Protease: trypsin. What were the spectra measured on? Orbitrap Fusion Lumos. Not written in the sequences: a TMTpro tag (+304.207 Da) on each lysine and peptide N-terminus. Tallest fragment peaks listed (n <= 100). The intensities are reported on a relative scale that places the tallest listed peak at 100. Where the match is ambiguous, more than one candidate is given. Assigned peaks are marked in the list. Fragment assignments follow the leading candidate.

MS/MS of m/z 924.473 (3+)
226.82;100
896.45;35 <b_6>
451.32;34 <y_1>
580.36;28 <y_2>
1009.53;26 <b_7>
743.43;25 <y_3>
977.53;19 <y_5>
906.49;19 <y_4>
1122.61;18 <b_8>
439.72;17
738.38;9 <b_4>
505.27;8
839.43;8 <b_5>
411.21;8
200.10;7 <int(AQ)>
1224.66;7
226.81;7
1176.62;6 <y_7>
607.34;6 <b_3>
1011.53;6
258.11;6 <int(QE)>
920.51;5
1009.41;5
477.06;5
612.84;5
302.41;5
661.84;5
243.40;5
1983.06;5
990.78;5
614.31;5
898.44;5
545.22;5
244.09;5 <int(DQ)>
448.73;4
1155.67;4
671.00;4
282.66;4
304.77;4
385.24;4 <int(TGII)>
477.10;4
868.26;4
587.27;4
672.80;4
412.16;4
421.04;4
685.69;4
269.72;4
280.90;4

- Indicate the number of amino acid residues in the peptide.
  A total of 19 residues.

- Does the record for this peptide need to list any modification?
  The answer is no.

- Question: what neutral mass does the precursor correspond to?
  A neutral mass of 2770.397 Da follows from (m/z − 1.00728) × 3.

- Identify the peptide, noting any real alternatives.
  TNSMTGIITDQEAQAYYEK - 0.99

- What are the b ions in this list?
  b3, b4, b5, b6, b7 and b8.